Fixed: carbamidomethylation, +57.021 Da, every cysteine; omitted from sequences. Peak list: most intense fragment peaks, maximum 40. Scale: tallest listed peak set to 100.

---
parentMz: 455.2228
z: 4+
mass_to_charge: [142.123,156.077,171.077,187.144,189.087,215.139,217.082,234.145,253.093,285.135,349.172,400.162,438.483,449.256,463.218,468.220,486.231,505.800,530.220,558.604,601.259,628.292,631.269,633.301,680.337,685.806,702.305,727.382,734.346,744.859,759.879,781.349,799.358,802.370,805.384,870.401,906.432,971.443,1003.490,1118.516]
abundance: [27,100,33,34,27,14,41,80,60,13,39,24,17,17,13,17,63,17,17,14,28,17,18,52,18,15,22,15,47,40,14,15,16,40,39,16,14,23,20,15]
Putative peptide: ITDEERAPTATFHDSK (confident)
Modifications: none
Molecular formula: C77H120N22O29
Error: +1.6 ppm
Share of listed intensity explained: 61%
Bonds covered: 11 of 15
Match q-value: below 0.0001
From protein: WD repeat and FYVE domain-containing protein 2 (Wdfy2, Q8BUB4)
Location: 351-366
Taxon: Mus musculus
Observed mass: 1816.862 Da
Interpreted peaks: a(2) (187.144); internal TD-CO (189.087); b(2) (215.139); internal TD (217.082); y(2) (234.145); internal HD (253.093); internal FH (285.135); y(3) (349.172); internal FHD (400.162); y(4)-H2O (468.220); y(4) (486.231); internal DEER (530.220); y(5) (633.301); y(12)++ (680.337); y(6) (734.346); y(13)++ (744.859); y(14)++ (802.370); y(7) (805.384); y(8) (906.432); y(9) (1003.490)

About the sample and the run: Was there a digestion step? No, the peptides were measured without protease treatment. Note that the instrument was Q Exactive.